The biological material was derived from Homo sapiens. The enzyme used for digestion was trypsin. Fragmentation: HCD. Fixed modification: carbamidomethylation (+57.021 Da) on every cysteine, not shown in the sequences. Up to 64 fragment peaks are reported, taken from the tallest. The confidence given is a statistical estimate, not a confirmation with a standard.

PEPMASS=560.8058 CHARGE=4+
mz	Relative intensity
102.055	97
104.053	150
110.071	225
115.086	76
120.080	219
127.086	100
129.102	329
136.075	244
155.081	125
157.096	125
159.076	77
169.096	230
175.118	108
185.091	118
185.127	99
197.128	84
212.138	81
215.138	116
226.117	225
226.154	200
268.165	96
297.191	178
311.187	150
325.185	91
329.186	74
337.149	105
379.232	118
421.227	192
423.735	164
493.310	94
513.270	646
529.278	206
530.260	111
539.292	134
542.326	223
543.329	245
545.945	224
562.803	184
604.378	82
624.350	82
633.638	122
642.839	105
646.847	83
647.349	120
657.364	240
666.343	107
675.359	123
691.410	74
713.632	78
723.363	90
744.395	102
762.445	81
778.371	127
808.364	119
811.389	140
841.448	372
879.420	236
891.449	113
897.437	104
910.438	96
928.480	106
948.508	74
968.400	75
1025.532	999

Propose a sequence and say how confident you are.
1) PKPPLASAEGPAVPSPSPQREK (prob. 99%)

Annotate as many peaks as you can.
E immonium 102.055
y1-H2O 129.102
internal GPA 226.117
b2 226.154
internal PAV 268.165
internal GPAV 325.185
y5²⁺ 329.186
internal PPLA 379.232
y7²⁺ 421.227
y9²⁺ 513.270
y10²⁺ 562.803
b6 604.378
y12²⁺ 646.847
y12²⁺ iso1 647.349
y5 657.364
y13²⁺ 675.359
b7 691.410
y6 744.395
b8 762.445
y7 841.448
y8 928.480
b10 948.508
y9 1025.532

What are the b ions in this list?
b2, b6, b7, b8 and b10.